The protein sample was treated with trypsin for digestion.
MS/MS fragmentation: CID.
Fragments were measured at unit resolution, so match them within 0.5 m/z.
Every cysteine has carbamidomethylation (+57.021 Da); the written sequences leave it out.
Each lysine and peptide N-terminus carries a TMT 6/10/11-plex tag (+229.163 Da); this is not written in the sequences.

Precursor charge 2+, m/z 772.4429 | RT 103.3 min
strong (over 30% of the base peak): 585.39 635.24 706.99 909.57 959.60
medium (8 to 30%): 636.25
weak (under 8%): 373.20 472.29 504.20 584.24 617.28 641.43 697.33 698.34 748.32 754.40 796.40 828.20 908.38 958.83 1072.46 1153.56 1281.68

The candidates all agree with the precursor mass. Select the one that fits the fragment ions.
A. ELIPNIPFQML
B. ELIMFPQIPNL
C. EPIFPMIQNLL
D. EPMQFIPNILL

Final answer: A, ELIPNIPFQML. b and y ions with a match: 10 for A, 6 for B, 1 for C and 2 for D.

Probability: 0.99
Fragment ions:
585.39 b3
909.57 b6
959.60 y8
635.24 y5
636.25 y5 M+1
373.20 y3-H2O
472.29 b2
796.40 b5
1281.68 b9
748.32 y6
1153.56 b8